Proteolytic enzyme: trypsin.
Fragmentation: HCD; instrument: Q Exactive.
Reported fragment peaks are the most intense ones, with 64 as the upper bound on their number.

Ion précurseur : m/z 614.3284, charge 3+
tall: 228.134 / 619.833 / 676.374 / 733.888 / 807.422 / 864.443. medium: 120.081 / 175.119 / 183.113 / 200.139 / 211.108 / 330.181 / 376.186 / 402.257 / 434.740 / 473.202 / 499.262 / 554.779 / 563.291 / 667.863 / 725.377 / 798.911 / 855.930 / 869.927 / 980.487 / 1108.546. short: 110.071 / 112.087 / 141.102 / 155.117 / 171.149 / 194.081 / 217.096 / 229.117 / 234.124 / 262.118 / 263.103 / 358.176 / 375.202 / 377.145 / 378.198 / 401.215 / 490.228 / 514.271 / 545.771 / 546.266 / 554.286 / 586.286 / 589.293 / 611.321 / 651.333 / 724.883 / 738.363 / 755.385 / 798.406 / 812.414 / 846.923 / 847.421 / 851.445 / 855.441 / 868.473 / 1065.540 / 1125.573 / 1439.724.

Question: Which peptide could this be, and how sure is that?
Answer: LNFDLIQELSHEARR
Estimated confidence: near certain, 99%

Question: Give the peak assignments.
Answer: y13^2 at 807.422 | y11^2 at 676.374 | y12^2 at 733.888 | y14^2 at 864.443 | y10^2 at 619.833 | b2 at 228.134 | y9^2 at 563.291 | y14-NH3^2 at 855.930 | y1 at 175.119 | b2-NH3 at 211.108 | immonium F at 120.081 | y13-NH3^2 at 798.911 | b4-NH3 at 473.202 | y7^2 at 434.740 | a2 at 200.139 | y9-NH3^2 at 554.779 | y12-NH3^2 at 725.377 | y11-NH3^2 at 667.863 | y8^2 at 499.262 | y9-NH3 at 1108.546 | internal FDL at 376.186 | y8-NH3 at 980.487 | y3 at 402.257 | y10-NH3^2 at 611.321 | internal NF-CO at 234.124 | y6-NH3 at 738.363 | internal NFD at 377.145 | y4-NH3 at 514.271 | internal NF at 262.118 | internal FD at 263.103 | y9-H2O^2 at 554.286 | b4 at 490.228 | b3-NH3 at 358.176 | y7-NH3 at 851.445 | y6 at 755.385 | b12 at 1439.724 | y12-H2O^2 at 724.883 | y7 at 868.473 | immonium H at 110.071 | y14-H2O^2 at 855.441 | y5-NH3 at 651.333 | y9 at 1125.573 | b3 at 375.202 | y6^2 at 378.198 | b5-NH3 at 586.286 | internal DL at 229.117 | immonium R-NH3 at 112.087

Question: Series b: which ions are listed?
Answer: b2, b3, b4 and b12.

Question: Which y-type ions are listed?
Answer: y1, y3, y6, y7, y8, y9, y10, y11, y12, y13 and y14.